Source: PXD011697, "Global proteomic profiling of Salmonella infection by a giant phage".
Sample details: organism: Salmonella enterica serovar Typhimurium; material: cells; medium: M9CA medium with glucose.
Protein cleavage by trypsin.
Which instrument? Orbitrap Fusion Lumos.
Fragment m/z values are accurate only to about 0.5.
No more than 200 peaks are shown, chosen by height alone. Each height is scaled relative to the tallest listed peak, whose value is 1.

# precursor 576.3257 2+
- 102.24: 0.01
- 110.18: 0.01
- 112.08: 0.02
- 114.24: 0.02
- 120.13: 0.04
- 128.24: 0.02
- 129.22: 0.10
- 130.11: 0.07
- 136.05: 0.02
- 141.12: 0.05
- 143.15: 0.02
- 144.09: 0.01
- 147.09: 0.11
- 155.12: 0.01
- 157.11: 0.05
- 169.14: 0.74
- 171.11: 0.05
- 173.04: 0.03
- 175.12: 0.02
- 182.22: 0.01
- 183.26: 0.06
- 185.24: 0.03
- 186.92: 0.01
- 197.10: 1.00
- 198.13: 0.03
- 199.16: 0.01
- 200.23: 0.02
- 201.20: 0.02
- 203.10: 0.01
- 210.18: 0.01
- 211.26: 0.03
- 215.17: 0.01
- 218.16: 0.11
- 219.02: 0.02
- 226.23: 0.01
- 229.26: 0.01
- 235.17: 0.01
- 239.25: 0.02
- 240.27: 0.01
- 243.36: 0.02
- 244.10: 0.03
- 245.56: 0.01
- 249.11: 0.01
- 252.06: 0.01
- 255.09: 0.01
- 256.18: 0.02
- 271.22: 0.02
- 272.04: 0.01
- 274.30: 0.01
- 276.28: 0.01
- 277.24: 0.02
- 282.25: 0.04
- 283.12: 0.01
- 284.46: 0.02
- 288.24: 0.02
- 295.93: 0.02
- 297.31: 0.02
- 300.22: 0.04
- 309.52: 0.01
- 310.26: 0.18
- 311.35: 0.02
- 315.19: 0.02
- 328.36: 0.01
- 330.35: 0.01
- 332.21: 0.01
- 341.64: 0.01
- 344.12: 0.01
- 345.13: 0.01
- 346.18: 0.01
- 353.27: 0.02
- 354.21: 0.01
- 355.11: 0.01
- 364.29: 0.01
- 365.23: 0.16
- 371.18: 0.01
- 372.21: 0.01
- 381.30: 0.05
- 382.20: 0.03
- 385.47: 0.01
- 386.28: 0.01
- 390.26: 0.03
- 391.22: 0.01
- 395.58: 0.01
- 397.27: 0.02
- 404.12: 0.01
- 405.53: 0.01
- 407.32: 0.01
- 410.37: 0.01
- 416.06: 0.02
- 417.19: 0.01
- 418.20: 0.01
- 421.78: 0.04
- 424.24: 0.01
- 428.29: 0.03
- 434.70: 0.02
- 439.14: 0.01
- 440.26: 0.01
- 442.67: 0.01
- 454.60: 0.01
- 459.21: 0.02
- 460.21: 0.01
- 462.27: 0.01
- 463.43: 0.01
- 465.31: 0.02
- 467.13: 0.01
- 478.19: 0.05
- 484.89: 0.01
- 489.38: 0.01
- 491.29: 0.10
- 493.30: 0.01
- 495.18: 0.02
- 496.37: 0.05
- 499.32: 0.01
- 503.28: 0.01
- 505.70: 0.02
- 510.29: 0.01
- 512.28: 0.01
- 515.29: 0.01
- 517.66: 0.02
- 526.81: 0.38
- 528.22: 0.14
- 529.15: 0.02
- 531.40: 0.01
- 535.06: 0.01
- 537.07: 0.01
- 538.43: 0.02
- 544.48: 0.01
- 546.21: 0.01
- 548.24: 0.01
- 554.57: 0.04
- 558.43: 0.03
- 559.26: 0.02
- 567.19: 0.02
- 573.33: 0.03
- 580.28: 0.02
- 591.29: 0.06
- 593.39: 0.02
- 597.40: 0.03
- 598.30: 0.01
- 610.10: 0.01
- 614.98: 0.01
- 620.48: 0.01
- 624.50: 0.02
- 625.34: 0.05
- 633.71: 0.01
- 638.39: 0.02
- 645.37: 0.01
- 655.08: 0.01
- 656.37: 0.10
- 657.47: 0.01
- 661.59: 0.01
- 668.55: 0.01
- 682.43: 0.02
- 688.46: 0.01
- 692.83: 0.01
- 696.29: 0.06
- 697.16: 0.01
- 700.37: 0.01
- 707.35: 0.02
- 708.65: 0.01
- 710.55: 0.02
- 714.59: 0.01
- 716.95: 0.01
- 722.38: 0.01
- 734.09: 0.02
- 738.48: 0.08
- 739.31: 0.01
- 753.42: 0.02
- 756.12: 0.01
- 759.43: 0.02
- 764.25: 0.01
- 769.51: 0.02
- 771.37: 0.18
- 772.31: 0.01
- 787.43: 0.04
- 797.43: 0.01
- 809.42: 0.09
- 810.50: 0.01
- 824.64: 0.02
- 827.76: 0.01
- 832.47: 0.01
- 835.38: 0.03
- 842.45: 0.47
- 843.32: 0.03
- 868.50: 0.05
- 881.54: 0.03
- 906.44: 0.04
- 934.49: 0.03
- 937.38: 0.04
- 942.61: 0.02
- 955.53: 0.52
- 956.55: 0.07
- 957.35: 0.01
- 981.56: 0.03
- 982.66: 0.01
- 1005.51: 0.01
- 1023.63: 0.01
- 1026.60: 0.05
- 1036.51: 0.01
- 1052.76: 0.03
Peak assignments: none
Proposed sequence: no reliable match
Measured neutral mass: 1150.637 Da